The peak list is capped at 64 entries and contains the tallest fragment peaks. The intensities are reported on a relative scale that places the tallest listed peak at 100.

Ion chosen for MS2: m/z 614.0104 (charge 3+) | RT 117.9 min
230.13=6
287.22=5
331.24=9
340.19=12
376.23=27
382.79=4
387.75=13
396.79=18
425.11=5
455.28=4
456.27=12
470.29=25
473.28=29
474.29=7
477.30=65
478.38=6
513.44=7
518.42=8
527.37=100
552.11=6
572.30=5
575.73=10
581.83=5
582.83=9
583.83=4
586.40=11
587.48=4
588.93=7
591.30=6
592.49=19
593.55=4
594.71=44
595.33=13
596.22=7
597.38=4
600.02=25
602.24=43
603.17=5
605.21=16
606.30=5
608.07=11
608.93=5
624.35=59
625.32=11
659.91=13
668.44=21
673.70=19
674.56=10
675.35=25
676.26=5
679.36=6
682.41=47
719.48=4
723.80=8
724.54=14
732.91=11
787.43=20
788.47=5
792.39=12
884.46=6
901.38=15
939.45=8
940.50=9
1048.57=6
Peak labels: y1 +K(tmt) = 376.23, y2 +T = 477.30, y3 +F = 624.35, y4 +Y = 787.43, y5 +N = 901.38, y6 +F = 1048.57, b2 +(tmt)-PQ = 455.28, b4 +HS = 679.36, b4++ = 340.19, b5 +L = 792.39, b5++ = 396.79, b6 +F = 939.45, b6++ = 470.29, b7++ +N = 527.37, b9++ +YF = 682.41, b10++ +T = 732.91, y5-NH3 = 884.46, y7-H2O++ = 572.30, b5-H2O++ = 387.75, b7-H2O++ = 518.42, b8-H2O++ = 600.02, b10-H2O++ = 723.80, precursor-H2O+++ = 608.07, y2 isotope = 478.38, y3 isotope = 625.32, y4 isotope = 788.47
Best candidate: (tmt)-PQHSLFNYFTK(tmt) 99%
Modified residues: a TMT 6/10/11-plex tag on the N-terminus and a TMT 6/10/11-plex tag on K11 | Monoisotopic mass: 1839.0085 Da | Bond coverage: 8 of 10 | From protein: Splicing factor 3A subunit 1 (SF3A1, Q15459) | Location: 200-210 | Precursor neutral mass: 1839.009 Da | Stretches of unproven order: P1-Q2, H3-S4

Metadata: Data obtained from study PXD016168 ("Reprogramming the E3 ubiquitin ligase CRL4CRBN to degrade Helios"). The origin of the sample is Homo sapiens. Proteins were digested with trypsin. The instrument in this experiment was Orbitrap Fusion Lumos; ions were fragmented by CID. Low-resolution MS/MS; allow 0.5 m/z on fragment masses.